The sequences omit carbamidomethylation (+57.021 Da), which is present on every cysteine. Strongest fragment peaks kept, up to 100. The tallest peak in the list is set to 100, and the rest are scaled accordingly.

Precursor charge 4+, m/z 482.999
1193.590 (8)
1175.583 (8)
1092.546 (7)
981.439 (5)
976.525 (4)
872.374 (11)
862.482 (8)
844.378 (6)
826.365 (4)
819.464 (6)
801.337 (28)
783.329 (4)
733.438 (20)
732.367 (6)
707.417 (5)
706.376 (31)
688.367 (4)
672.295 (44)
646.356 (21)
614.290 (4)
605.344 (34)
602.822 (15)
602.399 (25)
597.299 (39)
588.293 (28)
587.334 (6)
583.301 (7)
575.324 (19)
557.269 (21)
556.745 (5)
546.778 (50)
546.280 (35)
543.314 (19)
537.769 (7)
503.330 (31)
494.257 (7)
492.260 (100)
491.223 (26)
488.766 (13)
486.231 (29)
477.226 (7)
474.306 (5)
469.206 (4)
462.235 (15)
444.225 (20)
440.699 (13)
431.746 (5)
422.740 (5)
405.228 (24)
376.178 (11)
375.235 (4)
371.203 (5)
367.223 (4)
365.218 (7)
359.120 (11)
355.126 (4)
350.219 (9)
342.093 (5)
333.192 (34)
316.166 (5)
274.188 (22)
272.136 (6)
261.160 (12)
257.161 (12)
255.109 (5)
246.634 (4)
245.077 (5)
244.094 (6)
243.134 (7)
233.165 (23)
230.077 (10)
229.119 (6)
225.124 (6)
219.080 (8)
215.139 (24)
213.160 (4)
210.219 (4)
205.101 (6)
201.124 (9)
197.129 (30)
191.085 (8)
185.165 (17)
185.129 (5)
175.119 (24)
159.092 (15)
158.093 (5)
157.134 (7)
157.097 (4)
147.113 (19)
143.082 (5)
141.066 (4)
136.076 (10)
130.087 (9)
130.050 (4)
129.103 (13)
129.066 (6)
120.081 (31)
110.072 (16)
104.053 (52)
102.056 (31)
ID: LVHENRVDETMLSMVR
Probability correct: 99%
Alternative assignments: none in contention
PTMs: none
Calculated mass: 1927.9608 Da
Matched intensity: 35%
Source protein: Lethal(2) giant larvae protein homolog 1-like isoform X1 (LOC116296285, A0A6P8I5D4)
Position in protein: 687-702
Order taken from the database: L1-V2, E4-E9
Peak labels:
492.260	y4+
104.053	M immonium
546.778	b9++
597.299	b10++
605.344	y5+
102.056	E immonium
588.293	b10-H2O++
405.228	y3+
175.119	y1+
274.188	y2+
185.165	a2+
110.072	H immonium
257.161	y2-NH3+
350.219	b3+
1175.583	b10-H2O+
1193.590	b10+
1092.546	b9+
537.769	b9-H2O++
587.334	y5-H2O+
158.093	y1-NH3+
213.160	b2+
246.634	y4++
Likely also present: DRVDADEALEWK/3 at m/z 482.90, with y1+ 147.113, b2+ 272.136, y2+ 333.192, b3+ 371.203, y3+ 462.235, b4+ 486.231, b5+ 557.269, y5+ 646.356, b6+ 672.295, b7+ 801.337, b8+ 872.374

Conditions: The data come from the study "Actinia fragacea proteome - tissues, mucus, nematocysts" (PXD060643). The material is from Actinia fragacea. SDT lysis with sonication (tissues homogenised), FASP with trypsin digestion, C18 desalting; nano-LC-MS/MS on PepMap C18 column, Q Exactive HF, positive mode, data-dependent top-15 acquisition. Conditions of this sample: extract: SDT buffer protein extract, trypsin digest. The protease here was trypsin. The instrument in this experiment was Q Exactive HF; ions were fragmented by HCD.